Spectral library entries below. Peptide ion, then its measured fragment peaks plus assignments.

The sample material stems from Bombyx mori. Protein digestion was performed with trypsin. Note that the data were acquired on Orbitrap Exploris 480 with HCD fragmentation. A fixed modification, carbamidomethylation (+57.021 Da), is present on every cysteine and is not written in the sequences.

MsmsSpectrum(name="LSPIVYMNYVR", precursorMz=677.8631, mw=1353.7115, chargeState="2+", ms2={141.103: 6, 147.113: 6, 157.097: (7, "internal-SP-CO"), 159.092: 21, 169.096: 5, 169.134: 6, 173.129: (10, "a2"), 175.119: (20, "y1"), 183.149: (85, "internal-PI-CO"), 185.092: (8, "internal-SP"), 185.165: (10, "internal-IV-CO"), 186.124: 7, 187.108: 11, 187.144: 4, 197.129: 6, 201.124: (10, "b2"), 211.144: (54, "internal-PI"), 213.160: (6, "internal-IV"), 215.139: 6, 225.124: 7, 235.145: (3, "internal-VY-CO"), 243.135: 3, 257.198: 3, 263.140: (3, "internal-VY"), 272.175: 4, 280.166: (10, "b3-H2O"), 282.181: 3, 298.177: (11, "b3"), 310.213: (15, "internal-PIV"), 388.223: 6, 397.245: (4, "internal-SPIV"), 409.157: (3, "internal-YMN"), 437.249: (3, "y3"), 444.255: 4, 471.257: 2, 534.270: (3, "y4-NH3"), 535.258: 4, 551.294: (10, "y4"), 555.275: 5, 557.339: 3, 563.335: 5, 577.808: (4, "y9^2"), 584.343: 3, 648.348: 7, 658.391: 8, 660.389: 6, 682.334: (21, "y5"), 761.411: 2, 771.472: 10, 779.371: 6, 804.414: 3, 807.453: 4, 817.421: 4, 828.384: 3, 845.398: (81, "y6"), 847.393: 4, 944.468: (100, "y7"), 970.513: 4, 1057.551: (38, "y8"), 1111.615: 9, 1141.566: 3, 1154.605: (18, "y9"), 1198.639: 6, 1241.622: 4})
P(correct): 99%

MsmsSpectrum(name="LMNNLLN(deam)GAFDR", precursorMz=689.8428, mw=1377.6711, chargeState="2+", ms2={147.113: 30, 159.093: 43, 159.114: 18, 169.098: 56, 169.134: 52, 173.093: 40, 175.119: (92, "y1"), 183.149: 31, 185.165: 38, 186.124: 57, 187.109: 16, 201.087: 65, 211.144: 25, 213.161: 17, 217.137: (49, "a2"), 229.093: 29, 235.145: 14, 239.139: 59, 244.091: (20, "internal-N(deam)GA"), 245.133: (18, "b2"), 255.146: 33, 260.197: 28, 267.136: 89, 272.172: 49, 300.156: 23, 342.095: 15, 342.179: (21, "internal-NNL"), 364.161: 19, 422.244: 17, 423.246: 19, 430.196: 29, 437.254: 56, 458.251: 49, 473.218: (15, "b4"), 552.279: 33, 565.274: (65, "y5"), 587.295: 41, 592.263: 70, 593.259: 15, 648.808: 45, 658.332: 24, 671.383: 28, 680.302: (100, "y6"), 683.320: 28, 715.354: 68, 739.861: 23, 786.377: 18, 793.386: (98, "y7"), 802.386: 57, 821.436: 14, 839.447: 17, 842.367: 20, 843.371: 20, 846.383: 34, 854.417: (27, "b8-NH3"), 894.452: 16, 906.470: (22, "y8"), 917.415: 34, 923.440: 15, 945.453: 28, 953.488: 21, 1020.511: (20, "y9"), 1134.557: (31, "y10"), 1183.523: 16})
P(correct): 99%